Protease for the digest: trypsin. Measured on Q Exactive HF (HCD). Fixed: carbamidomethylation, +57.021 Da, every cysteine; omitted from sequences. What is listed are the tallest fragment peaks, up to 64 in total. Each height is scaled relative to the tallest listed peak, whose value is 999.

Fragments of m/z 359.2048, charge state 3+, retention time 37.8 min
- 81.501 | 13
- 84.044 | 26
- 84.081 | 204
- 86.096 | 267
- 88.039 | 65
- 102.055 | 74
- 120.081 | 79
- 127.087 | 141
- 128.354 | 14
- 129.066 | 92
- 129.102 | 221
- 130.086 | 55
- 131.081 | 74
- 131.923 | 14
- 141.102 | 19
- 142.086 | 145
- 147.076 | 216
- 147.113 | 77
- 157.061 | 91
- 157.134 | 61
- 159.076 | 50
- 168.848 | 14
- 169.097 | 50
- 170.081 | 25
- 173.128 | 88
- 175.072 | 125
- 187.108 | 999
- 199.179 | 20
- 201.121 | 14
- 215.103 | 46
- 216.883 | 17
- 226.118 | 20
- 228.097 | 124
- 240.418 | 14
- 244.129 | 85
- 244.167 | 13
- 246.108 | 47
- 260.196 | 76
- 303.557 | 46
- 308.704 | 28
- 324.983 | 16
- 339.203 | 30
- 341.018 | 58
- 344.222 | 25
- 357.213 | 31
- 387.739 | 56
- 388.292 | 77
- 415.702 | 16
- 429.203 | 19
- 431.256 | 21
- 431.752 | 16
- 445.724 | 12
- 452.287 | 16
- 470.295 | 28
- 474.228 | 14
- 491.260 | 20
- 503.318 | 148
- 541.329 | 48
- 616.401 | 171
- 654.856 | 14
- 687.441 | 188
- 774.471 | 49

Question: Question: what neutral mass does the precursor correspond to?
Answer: The expression (m/z − 1.00728) × 3 evaluates to 1074.593 Da.

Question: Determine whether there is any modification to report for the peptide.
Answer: None to report.

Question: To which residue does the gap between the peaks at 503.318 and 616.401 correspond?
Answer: The gap is 113.083, which matches leucine or isoleucine (L/I), residue mass 113.084.

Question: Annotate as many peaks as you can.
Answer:
a2	187.11
imm L/I	86.10
y1-H2O	129.10
int. SS-CO	147.08
imm K-NH3	84.08
y6	687.44
y5	616.40
y4	503.32
int. SS	175.07
int. SSA-H2O	228.10
int. SS-H2O	157.06
int. DK	244.13
y3	388.29
y1	147.11
y2	260.20
int. SA-CO	131.08
a1	88.04
y7++	387.74
y1-NH3	130.09
int. SA	159.08
y7	774.47
int. SSA	246.11
b2	215.10
int. LDK	357.21
y5++	308.70
int. LDKL	470.30
y6++	344.22
y8++	431.26

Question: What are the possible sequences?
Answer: DVSSALDKLK (near certain)